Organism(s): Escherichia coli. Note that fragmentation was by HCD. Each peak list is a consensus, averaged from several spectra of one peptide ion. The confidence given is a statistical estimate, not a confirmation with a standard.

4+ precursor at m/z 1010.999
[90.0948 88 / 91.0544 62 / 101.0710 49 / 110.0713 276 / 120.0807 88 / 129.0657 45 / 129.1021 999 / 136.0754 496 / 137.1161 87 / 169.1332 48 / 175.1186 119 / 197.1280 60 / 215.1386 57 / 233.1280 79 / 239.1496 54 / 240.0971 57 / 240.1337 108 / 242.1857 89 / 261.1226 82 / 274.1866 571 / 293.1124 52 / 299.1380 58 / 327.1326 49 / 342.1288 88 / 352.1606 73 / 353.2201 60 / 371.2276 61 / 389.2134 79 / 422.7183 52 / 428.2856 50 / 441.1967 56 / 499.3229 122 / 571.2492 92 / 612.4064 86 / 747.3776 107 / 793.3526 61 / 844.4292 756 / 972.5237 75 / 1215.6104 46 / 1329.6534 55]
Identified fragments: 175.1186 (y1 +R); 274.1866 (y2 +V); 389.2134 (y3 +D); 747.3776 (y6 +PFN); 844.4292 (y7 +P); 422.7183 (y7++); 972.5237 (y8 +K); 1215.6104 (y10 +N[+0.9840]Q); 1329.6534 (y11 +N); 242.1857 (b2 +LK); 499.3229 (b4 +KE); 612.4064 (b5 +I); 233.1280 (internal-PY-CO); 261.1226 (internal-PY); 293.1124 (internal-YE); 299.1380 (internal-YY-CO); 327.1326 (internal-YY); 342.1288 (internal-PDE); 352.1606 (internal-HVD); 353.2201 (internal-KEI-H2O); 371.2276 (internal-KEI); 441.1967 (internal-PDEV); 571.2492 (internal-PPFND); 101.0710 (imm(Q)); 110.0713 (imm(H)); 120.0807 (imm(F)); 136.0754 (imm(Y))
ID: LKKEIPDEVHVDPYLCTYYYEINN[+0.9840]QKPPFNDVR [more likely than not, 80%]; alternatively LKKEIPDEVHVDPYLCTYYYEIN[+0.9840]NQKPPFNDVR [less likely, 10%]
Too few site-determining ions to place the modification firmly.
Protein: Periplasmic oligopeptide-binding protein OppA (oppA, P23843); Protein positions: 282-314